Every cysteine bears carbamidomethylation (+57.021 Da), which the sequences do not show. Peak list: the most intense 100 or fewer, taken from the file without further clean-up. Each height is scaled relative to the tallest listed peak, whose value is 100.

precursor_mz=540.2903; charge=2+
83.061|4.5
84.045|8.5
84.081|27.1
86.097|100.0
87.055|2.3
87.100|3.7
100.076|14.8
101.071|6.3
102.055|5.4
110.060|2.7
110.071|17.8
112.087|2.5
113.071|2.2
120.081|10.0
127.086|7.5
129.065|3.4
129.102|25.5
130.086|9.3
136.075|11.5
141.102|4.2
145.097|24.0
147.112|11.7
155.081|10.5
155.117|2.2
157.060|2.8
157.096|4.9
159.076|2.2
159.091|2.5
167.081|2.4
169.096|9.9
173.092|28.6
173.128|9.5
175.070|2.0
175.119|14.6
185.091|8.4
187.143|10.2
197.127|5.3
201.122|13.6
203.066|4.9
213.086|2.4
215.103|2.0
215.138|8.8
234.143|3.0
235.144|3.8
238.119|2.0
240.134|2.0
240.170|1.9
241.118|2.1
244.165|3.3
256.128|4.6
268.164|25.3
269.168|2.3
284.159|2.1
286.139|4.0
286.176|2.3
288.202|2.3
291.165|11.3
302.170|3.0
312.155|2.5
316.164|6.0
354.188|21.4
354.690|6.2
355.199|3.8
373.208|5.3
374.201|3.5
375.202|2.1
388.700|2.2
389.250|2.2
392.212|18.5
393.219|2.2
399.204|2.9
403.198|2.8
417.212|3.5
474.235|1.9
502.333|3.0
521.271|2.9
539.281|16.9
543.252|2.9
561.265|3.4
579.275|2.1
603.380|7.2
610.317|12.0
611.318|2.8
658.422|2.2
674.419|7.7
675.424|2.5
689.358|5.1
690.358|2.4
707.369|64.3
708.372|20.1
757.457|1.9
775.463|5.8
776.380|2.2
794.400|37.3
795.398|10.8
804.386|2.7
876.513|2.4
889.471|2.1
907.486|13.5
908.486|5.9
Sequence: ATLSPAFTGSK (confidence 0.55); alternatively TALSPAFTGSK (confidence 0.40)
Different peptides fit this precursor.
Explained peaks (first sequence): 147.112 -> y1, 234.143 -> y2, 291.165 -> y3, 392.212 -> y4, 610.317 -> y6, 707.369 -> y7, 354.188 -> y7^2, 794.400 -> y8, 907.486 -> y9, 173.092 -> b2, 286.176 -> b3, 373.208 -> b4, 129.102 -> y1-H2O, 130.086 -> y1-NH3, 374.201 -> y4-H2O, 521.271 -> y5-H2O, 689.358 -> y7-H2O, 388.700 -> y8-H2O^2, 889.471 -> y9-H2O, 155.081 -> b2-H2O, 268.164 -> b3-H2O, 355.199 -> b4-H2O, 145.097 -> a2, 141.102 -> int PA-CO, 157.096 -> int SP-CO, 159.076 -> int TG, 167.081 -> int SP-H2O, 169.096 -> int PA, 173.128 -> int LS-CO, 185.091 -> int SP, 187.143 -> int TL-CO, 197.127 -> int TL-H2O, 201.122 -> int LS, 215.138 -> int TL, 238.119 -> int SPA-H2O, 256.128 -> int SPA, 284.159 -> int TLS-H2O, 302.170 -> int TLS, 316.164 -> int PAF, 403.198 -> int SPAF, 417.212 -> int PAFT, 474.235 -> int PAFTG, 561.265 -> int PAFTGS, 84.081 -> Imm-K-NH3, 86.097 -> Imm-L/I, 120.081 -> Imm-F, 87.100 -> Imm-L/I iso1, 269.168 -> b3-H2O iso1, 354.690 -> y7^2 iso1, 393.219 -> y4 iso1, 611.318 -> y6 iso1, 690.358 -> y7-H2O iso1, 708.372 -> y7 iso1, 795.398 -> y8 iso1, 908.486 -> y9 iso1

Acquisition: Species in the dataset: Aedes aegypti and Dengue virus. Proteins were subjected to digestion with trypsin.